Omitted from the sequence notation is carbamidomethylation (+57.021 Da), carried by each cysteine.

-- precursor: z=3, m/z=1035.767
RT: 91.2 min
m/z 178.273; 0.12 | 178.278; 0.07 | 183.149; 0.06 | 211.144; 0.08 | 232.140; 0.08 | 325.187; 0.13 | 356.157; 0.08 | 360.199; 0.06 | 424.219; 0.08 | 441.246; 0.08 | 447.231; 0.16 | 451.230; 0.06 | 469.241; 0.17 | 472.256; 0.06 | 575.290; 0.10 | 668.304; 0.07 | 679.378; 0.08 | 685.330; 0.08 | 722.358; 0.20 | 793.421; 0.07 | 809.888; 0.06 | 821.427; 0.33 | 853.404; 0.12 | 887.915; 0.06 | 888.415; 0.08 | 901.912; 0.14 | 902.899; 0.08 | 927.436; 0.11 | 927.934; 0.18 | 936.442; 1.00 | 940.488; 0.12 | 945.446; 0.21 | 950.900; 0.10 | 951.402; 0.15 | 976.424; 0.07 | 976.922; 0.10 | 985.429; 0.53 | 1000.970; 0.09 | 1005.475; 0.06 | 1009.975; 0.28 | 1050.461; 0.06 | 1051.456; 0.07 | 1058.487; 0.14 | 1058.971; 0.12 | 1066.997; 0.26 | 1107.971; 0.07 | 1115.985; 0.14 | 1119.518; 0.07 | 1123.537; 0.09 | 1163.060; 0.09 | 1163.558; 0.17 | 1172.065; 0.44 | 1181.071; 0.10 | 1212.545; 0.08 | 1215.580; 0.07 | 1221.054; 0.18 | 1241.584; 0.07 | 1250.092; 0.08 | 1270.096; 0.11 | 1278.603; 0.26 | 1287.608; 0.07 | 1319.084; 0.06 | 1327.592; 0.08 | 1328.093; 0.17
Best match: AAIGSS[+79.9663]PLNFPS[+79.9663]SSQRQNS[+79.9663]DVFQSQGR
Confidence: moderate, 65%
Could also be: AAIGS[+79.9663]SPLNFPS[+79.9663]SSQRQNS[+79.9663]DVFQSQGR, very low, 20%; AAIGSS[+79.9663]PLNFPSS[+79.9663]SQRQNS[+79.9663]DVFQSQGR, very low, 5%
Localization is not certain.
Source protein: DNA replication licensing factor MCM4 (MCM4, P30665) | Residues: 64-90 | Protein's organism: Saccharomyces cerevisiae | Neutral mass: 3104.279 Da
Fragment ions for the leading candidate:
232.14 y2
360.20 y3
447.23 y4
575.29 y5
722.36 y6
821.43 y7
1005.48 y9-H3PO4
1119.52 y10-H3PO4
809.89 y14-H3PO4 2+
853.40 y15-H3PO4 2+
985.43 y17-H3PO4 2+
1058.97 y18-H3PO4 2+
1115.99 y19-H3PO4 2+
1221.05 y21-H3PO4 2+
469.24 b6-H3PO4
679.38 b8-H3PO4
793.42 b9-H3PO4
940.49 b10-H3PO4
183.15 int(PL-CO)
211.14 int(PL)
325.19 int(PLN)
472.26 int(PLNF)

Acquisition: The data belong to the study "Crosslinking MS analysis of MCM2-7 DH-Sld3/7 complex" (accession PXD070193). The analysed material came from Saccharomyces cerevisiae. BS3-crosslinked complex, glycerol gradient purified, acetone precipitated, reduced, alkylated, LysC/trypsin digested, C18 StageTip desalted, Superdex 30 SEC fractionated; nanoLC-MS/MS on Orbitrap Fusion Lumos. Sample conditions: run type: fraction series; material: purified MCM2-7 double hexamer-Sld3/Sld7 protein complex; treatment: BS3 crosslinking; dose: 5 mM BS3; extract: tryptic peptides, size exclusion enriched crosslinked peptides; fraction: SEC fraction 10. Enzyme: trypsin. Analysis was carried out on Orbitrap Fusion Lumos.